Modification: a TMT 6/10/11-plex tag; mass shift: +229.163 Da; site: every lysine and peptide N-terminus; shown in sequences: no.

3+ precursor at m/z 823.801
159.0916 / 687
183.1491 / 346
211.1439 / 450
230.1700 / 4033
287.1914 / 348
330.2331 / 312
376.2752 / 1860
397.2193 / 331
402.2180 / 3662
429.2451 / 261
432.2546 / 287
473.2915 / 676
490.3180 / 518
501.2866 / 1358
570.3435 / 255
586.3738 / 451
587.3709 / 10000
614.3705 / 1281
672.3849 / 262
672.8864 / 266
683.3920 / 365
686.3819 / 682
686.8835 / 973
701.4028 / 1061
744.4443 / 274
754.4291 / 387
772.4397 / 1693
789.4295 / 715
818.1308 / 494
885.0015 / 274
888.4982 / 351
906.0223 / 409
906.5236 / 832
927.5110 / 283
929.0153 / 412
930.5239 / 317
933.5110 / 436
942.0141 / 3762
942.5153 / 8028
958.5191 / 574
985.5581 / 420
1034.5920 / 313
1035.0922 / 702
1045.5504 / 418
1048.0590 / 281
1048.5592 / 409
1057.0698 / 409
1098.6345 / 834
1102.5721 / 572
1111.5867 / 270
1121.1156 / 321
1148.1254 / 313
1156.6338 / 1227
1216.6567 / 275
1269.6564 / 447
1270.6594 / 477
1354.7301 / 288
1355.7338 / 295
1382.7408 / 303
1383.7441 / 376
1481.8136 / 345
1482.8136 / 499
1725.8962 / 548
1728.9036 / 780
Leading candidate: GDVLSAWSGIRPLVSDPNK
Conf.: 0.99
PTMs: only the fixed ones; Intensity explained: 81%; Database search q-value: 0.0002; Protein match: Glycerol-3-phosphate dehydrogenase (Gpo1, Q7K569); Residues: 385-403; Taxon: Drosophila melanogaster
Fragment ions:
376.2752: y1 +K
490.3180: y2 +N
587.3709: y3 +P
789.4295: y5 +SD
888.4982: y6 +V
1098.6345: y8 +PL
885.0015: y14++
1034.5920: y17++ +VLS
287.1914: b1 +G
402.2180: b2 +D
501.2866: b3 +V
614.3705: b4 +L
701.4028: b5 +S
772.4397: b6 +A
958.5191: b7 +W
1045.5504: b8 +S
1102.5721: b9 +G
686.3819: b11++ +IR
942.0141: b16++
570.3435: y3-NH3
683.3920: b5-H2O
754.4291: b6-H2O
1354.7301: b11-NH3
473.2915: a3
586.3738: a4
744.4443: a6
930.5239: a7
818.1308: parent-NH3+++
183.1491: int(PL-CO)
211.1439: int(PL)
159.0916: imm(W)
230.1700: intact tag
686.8835: b11++ M+1
942.5153: b16++ M+1
1035.0922: y17++ M+1
1355.7338: b11-NH3 M+1

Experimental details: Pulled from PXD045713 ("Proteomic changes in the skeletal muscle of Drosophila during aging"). The analysed material came from Drosophila melanogaster. The sample: run type: fraction series; strain: w1118; material: thorax (skeletal muscle), male; mixed conditions: age 1 week and 8 weeks; fraction: 10. Proteolytic enzyme: trypsin. MS2 spectra: HCD, acquired on Orbitrap Fusion.